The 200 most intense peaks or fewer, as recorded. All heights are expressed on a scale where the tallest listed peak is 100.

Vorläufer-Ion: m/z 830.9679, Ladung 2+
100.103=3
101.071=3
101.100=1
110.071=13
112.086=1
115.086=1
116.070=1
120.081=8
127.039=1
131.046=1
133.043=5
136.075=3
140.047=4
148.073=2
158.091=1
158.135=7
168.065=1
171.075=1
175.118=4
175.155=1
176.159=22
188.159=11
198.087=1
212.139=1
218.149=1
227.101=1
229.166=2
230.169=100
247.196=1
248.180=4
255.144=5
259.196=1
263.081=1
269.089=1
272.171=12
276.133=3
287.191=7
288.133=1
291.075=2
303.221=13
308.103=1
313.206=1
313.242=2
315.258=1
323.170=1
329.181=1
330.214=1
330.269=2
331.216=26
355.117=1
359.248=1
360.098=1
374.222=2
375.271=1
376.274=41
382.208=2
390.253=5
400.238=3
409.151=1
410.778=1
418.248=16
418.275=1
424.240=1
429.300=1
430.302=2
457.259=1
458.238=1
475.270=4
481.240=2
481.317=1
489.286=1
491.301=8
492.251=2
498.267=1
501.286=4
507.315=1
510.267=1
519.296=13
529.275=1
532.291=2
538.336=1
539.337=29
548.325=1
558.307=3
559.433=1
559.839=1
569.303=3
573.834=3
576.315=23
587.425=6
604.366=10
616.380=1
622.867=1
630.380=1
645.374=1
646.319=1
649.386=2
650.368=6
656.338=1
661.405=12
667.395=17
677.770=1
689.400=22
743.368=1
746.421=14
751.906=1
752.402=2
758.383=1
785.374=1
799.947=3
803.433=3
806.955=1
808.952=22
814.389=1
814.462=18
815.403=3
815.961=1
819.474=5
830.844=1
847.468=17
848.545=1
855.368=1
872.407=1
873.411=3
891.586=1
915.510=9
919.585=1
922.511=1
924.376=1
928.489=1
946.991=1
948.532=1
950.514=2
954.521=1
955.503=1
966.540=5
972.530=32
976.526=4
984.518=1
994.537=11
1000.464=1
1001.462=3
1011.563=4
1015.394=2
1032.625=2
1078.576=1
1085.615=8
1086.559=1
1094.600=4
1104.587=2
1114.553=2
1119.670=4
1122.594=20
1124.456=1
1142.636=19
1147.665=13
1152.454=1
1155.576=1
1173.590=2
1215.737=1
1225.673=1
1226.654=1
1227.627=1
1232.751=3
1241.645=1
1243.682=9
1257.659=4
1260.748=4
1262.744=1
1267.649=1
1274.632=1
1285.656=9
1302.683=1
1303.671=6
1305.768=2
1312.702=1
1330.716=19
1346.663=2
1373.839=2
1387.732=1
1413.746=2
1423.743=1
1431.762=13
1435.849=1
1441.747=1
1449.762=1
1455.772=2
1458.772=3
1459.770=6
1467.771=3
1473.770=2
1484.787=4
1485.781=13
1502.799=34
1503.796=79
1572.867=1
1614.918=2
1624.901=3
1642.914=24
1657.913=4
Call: [TMT6plex]-TSTGLGTFQYK[TMT6plex] - 99%
PTMs: a TMT 6/10/11-plex tag on the N-terminus and a TMT 6/10/11-plex tag on K11; Elemental formula: C70[13C]8H123N15[15N]2O22; Mass error: -1.5 ppm; Protein's organism: Nematostella vectensis; Order not shown by the fragments: none
Assignments:
376.274: y1 +K[TMT6plex]
539.337: y2 +Y
667.395: y3 +Q
814.462: y4 +F
915.510: y5 +T
972.530: y6 +G
1085.615: y7 +L
1142.636: y8 +G
1243.682: y9 +T
1330.716: y10 +S
331.216: b1 +[TMT6plex]-T
418.248: b2 +S
519.296: b3 +T
576.315: b4 +G
689.400: b5 +L
746.421: b6 +G
847.468: b7 +T
994.537: b8 +F
1122.594: b9 +Q
1285.656: b10 +Y
359.248: y1-NH3
649.386: y3-H2O
650.368: y3-NH3
954.521: y6-H2O
955.503: y6-NH3
1225.673: y9-H2O
1226.654: y9-NH3
1312.702: y10-H2O
400.238: b2-H2O
501.286: b3-H2O
558.307: b4-H2O
976.526: b8-H2O
1104.587: b9-H2O
1267.649: b10-H2O
303.221: a1
390.253: a2
491.301: a3
548.325: a4
661.405: a5
819.474: a7
966.540: a8
1094.600: a9
1257.659: a10
276.133: int(FQ)
329.181: int(TGLG)
101.071: immonium Q
120.081: immonium F
136.075: immonium Y
230.169: cleaved tag

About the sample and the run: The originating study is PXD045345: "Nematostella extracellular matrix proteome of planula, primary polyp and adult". The origin of the sample is Nematostella vectensis. Recorded for this sample: material: decellularized mesoglea (extracellular matrix). The proteins had been digested by trypsin. Instrument: Q Exactive.